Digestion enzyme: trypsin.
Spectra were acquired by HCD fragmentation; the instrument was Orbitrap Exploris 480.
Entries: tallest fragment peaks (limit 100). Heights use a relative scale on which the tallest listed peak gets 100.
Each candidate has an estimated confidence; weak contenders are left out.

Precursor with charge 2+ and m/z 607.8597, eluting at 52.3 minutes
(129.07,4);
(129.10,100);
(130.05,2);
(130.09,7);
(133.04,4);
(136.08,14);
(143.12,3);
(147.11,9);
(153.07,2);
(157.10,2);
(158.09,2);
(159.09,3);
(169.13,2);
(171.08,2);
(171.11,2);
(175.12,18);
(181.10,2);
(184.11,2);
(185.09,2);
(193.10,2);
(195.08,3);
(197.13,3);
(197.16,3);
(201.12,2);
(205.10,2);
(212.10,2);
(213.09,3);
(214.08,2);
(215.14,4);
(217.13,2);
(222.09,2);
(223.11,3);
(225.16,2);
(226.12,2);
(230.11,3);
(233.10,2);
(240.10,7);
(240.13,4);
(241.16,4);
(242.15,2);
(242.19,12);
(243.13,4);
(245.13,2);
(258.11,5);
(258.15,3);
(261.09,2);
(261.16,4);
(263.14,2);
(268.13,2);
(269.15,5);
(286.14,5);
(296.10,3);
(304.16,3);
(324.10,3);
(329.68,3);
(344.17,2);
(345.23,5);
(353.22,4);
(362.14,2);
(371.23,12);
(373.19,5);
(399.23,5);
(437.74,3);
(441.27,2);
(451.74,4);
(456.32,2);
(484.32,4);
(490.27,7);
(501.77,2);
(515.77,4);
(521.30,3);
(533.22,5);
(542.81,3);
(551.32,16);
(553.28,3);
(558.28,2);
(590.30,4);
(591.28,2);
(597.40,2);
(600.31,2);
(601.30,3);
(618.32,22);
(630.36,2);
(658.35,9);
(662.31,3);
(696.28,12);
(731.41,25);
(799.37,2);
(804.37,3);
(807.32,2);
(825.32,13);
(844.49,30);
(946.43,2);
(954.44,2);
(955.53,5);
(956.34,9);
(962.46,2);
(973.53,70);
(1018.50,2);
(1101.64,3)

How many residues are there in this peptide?
The peptide is 10 residues long.

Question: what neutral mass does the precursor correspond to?
1213.705 Da, the result of (m/z minus 1.00728) times 2.

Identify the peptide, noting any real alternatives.
LKELIQSVER (firm)

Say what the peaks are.
mz,ion
158.09,y1-NH3
175.12,y1
225.16,b2-NH3
242.19,b2
304.16,y2
353.22,b3-H2O
371.23,b3
456.32,a4
484.32,b4
490.27,y4
542.81,y9-NH3++
551.32,y9++
597.40,b5
600.31,y5-H2O
601.30,y5-NH3
618.32,y5
731.41,y6
844.49,y7
955.53,y8-H2O
973.53,y8

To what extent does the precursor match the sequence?
Against the calculated m/z of 607.8588, the error is +1.5 ppm.

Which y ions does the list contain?
y1, y2, y4, y5, y6, y7, y8 and y9.